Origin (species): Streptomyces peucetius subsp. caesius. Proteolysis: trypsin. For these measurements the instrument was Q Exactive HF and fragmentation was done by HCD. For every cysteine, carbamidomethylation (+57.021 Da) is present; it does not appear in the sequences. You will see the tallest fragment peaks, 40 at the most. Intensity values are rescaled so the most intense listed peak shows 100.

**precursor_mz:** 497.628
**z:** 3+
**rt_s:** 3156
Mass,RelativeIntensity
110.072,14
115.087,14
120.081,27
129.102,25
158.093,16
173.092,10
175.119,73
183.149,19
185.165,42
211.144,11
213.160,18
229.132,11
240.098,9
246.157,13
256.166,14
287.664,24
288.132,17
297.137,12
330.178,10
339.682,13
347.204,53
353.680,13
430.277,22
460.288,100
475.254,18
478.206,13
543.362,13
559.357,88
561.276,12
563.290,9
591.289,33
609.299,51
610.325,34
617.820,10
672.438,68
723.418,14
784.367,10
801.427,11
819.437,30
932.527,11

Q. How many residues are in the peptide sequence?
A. Number of residues: 14.

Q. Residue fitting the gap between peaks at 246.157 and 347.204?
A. Subtraction gives 101.047, which matches the residue mass of threonine (T) (101.048).

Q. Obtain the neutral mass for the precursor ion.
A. 1489.862 Da. Working: subtract the proton mass 1.00728 from the m/z, then multiply by 3.

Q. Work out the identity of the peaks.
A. y(4) (460.29); y(5) (559.36); y(1) (175.12); y(6) (672.44); y(3) (347.20); b(6) (609.30); int. LV-CO (185.17); b(6)-H2O (591.29); b(8) (819.44); int. IP-CO (183.15); int. LV (213.16); y(1)-NH3 (158.09); immonium H (110.07); y(2) (246.16); b(5)-H2O (478.21); b(7)(2+) (353.68); b(9) (932.53); int. IP (211.14); b(8)-H2O (801.43); y(2)-NH3 (229.13); a(2) (173.09); y(3)-NH3 (330.18); b(3)-H2O (240.10)

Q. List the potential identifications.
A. AEGHTIPILVLTAR (confidence 99%)

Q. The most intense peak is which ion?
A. m/z 460.288 is labelled y(4), which refers to the last 4 residues (LTAR), charge 1+.

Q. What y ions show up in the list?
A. y1, y2, y3, y4, y5 and y6.